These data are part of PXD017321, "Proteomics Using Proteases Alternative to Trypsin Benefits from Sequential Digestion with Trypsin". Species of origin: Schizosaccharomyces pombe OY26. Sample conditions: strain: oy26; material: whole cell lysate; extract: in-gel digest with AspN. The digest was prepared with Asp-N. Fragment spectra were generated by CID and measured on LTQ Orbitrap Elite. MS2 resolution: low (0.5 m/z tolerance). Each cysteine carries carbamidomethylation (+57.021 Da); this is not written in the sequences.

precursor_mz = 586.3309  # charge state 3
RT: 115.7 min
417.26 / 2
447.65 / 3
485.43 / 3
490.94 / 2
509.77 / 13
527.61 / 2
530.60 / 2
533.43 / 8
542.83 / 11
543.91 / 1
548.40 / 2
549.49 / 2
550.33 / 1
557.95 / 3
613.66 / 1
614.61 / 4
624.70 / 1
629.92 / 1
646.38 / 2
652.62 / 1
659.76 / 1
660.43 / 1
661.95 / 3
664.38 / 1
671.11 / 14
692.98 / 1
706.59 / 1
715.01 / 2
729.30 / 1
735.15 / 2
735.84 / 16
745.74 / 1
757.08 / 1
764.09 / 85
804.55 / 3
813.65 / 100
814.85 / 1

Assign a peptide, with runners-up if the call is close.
{"DKVSTRGIEQLLEGVL": "confident, 99%"}

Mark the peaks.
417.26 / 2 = n/a
447.65 / 3 = n/a
485.43 / 3 = n/a
490.94 / 2 = n/a
509.77 / 13 = b14^3
527.61 / 2 = n/a
530.60 / 2 = n/a
533.43 / 8 = n/a
542.83 / 11 = b15^3
543.91 / 1 = n/a
548.40 / 2 = n/a
549.49 / 2 = n/a
550.33 / 1 = n/a
557.95 / 3 = b10^2
613.66 / 1 = n/a
614.61 / 4 = b11^2
624.70 / 1 = n/a
629.92 / 1 = n/a
646.38 / 2 = n/a
652.62 / 1 = n/a
659.76 / 1 = n/a
660.43 / 1 = n/a
661.95 / 3 = b12-H2O^2
664.38 / 1 = n/a
671.11 / 14 = b12^2
692.98 / 1 = n/a
706.59 / 1 = n/a
715.01 / 2 = n/a
729.30 / 1 = n/a
735.15 / 2 = n/a
735.84 / 16 = b13^2
745.74 / 1 = n/a
757.08 / 1 = n/a
764.09 / 85 = b14^2
804.55 / 3 = b15-H2O^2
813.65 / 100 = b15^2
814.85 / 1 = n/a

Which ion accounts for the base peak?
The m/z 813.65 peak is b15^2, meaning the first 15 residues (DKVSTRGIEQLLEGV), charge 2+.

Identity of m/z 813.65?
m/z 813.65 = b15^2; the first 15 residues (DKVSTRGIEQLLEGV), charge 2+.

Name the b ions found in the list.
b10, b11, b12, b13, b14 and b15.

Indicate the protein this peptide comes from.
Aconitase-ribosomal protein bL21m fusion protein (aco2, Q9P7D4), residues 732 to 747.